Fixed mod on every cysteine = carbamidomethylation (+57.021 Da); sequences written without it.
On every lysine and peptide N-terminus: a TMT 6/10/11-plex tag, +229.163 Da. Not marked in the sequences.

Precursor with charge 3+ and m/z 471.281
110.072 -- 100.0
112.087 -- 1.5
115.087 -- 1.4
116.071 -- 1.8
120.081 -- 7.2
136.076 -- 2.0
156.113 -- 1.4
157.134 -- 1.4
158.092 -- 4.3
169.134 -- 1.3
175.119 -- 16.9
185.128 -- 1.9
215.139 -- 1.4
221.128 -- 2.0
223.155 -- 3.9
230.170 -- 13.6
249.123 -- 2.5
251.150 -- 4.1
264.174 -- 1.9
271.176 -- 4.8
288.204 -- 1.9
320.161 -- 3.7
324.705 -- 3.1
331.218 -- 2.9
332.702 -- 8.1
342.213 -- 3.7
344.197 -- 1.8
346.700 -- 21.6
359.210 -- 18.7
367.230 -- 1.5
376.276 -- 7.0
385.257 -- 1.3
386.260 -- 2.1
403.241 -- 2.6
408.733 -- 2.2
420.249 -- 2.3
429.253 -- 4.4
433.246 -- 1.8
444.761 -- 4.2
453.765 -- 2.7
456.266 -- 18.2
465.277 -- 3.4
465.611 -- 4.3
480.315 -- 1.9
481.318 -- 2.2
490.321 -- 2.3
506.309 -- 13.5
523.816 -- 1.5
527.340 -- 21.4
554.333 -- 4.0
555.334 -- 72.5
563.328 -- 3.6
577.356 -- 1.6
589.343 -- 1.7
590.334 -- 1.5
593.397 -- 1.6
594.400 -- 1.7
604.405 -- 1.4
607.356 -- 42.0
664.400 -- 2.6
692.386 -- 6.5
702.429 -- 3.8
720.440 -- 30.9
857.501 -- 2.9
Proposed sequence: IPDHLSSGK (moderate)
Observed mass: 1410.821 Da
Peak labels:
* 110.072 = imm. H
* 555.334 = b3
* 607.356 = y4
* 720.440 = y5
* 346.700 = b4^2
* 527.340 = a3
* 230.170 = cleaved tag
* 376.276 = y1
* 692.386 = b4
* 429.253 = y6^2
* 465.611 = p-NH3^3
* 251.150 = int(HL)
* 223.155 = int(HL-CO)
* 702.429 = y5-H2O
* 465.277 = p-H2O^3
* 857.501 = y6
* 403.241 = b5^2
* 664.400 = a4
* 420.249 = y6-H2O^2
* 589.343 = y4-H2O
* 590.334 = y4-NH3

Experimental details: Sample species: Mus musculus. Sample conditions: material: bone marrow myeloid progenitor cells (Lineage- Sca1- Kit+); genotypes mixed: control (Elp3 floxed) and Elp3-deficient (Elp3 floxed vav-iCre), 3 each. The digestion used trypsin. The data come from Q Exactive.